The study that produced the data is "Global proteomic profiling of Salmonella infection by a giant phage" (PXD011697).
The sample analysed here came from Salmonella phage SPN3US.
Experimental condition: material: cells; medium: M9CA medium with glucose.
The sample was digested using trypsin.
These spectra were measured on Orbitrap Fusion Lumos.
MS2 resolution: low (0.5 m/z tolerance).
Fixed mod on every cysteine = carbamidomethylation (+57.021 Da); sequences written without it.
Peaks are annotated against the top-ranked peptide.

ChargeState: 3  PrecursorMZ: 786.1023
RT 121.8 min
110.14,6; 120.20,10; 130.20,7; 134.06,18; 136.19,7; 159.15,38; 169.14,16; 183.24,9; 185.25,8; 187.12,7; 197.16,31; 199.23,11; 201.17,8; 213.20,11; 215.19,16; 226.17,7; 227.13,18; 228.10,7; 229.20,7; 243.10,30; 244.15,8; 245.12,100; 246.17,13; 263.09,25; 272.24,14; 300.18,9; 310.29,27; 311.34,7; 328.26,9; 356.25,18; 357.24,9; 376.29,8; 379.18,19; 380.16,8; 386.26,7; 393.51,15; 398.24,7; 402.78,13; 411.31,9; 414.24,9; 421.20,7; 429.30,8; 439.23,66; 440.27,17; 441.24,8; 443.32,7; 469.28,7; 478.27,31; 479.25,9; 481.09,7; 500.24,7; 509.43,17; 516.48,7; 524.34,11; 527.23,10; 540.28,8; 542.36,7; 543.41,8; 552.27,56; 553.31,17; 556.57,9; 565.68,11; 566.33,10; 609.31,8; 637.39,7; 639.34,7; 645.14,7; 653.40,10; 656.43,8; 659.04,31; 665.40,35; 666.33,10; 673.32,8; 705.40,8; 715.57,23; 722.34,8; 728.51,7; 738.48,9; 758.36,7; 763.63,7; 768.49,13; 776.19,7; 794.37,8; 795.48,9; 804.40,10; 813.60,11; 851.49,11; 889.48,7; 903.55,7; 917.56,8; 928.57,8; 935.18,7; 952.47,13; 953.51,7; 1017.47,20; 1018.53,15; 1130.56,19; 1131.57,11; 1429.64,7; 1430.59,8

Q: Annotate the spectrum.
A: y1 +D (134.06), y2 +E (263.09), y3 +I (376.29), b3 +IQH (379.18), b4 +V (478.27), b8 (804.40), b8++ (402.78), b9 +V (903.55), b11 +GG (1017.47), b11++ (509.43), b12 +I (1130.56), b12++ (565.68), b13++ +W (659.04), b14 +I (1429.64), b14++ (715.57), b16++ +PV (813.60), b11-H2O++ (500.24), imm H (110.14), imm W (159.15), b4 isotope (479.25), b11 isotope (1018.53), b12 isotope (1131.57)

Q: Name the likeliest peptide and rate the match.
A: IQHVPGATVGGIWIPVIELIED [99%]

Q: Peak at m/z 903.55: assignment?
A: The m/z 903.55 peak is b9, meaning the first 9 residues (IQHVPGATV), charge 1+.